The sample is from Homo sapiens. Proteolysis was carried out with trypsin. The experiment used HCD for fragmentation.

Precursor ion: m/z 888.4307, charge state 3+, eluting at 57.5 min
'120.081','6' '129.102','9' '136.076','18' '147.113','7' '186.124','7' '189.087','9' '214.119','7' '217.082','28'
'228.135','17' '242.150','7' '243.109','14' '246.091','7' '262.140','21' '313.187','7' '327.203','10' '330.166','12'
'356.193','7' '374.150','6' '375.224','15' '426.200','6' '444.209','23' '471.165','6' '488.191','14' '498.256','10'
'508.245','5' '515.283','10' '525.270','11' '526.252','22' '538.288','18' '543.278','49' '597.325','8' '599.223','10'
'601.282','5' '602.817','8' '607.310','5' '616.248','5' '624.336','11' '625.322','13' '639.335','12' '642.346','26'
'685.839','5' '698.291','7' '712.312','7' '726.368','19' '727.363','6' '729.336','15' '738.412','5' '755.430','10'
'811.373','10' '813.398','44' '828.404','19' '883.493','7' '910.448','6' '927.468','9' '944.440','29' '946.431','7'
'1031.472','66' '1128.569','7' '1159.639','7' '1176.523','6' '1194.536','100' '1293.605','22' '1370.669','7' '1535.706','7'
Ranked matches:
- SELNVVLQNMNQVYSMSSTYIDK - almost certain
Modifications: none
Calculated mass: 2662.2619 Da
Explained intensity: 81%
Taxon: Homo sapiens
Order not shown by the fragments: S1-E2, N9-M10, N11-Q12
Peak assignments: 129.102 (y1-H2O); 136.076 (immonium Y); 147.113 (y1); 186.124 (NV-CO internal); 189.087 (a2); 214.119 (NV internal); 217.082 (b2); 228.135 (LN internal); 242.150 (LQ internal); 243.109 (QN internal); 246.091 (NM internal); 262.140 (y2); 313.187 (NVV internal); 327.203 (LNV internal); 330.166 (b3); 356.193 (LQN internal); 374.150 (QNM internal); 375.224 (y3); 426.200 (b4-H2O); 444.209 (b4); 488.191 (QNMN internal); 515.283 (a5); 525.270 (b5-H2O); 526.252 (b5-NH3); 538.288 (y4); 543.278 (b5); 624.336 (b6-H2O); 625.322 (b6-NH3); 639.335 (y5); 642.346 (b6); 726.368 (y6); 755.430 (b7); 813.398 (y7); 883.493 (b8); 944.440 (y8); 1031.472 (y9); 1128.569 (b10); 1176.523 (y10-H2O); 1194.536 (y10); 1293.605 (y11); 1370.669 (b12); 1535.706 (y13)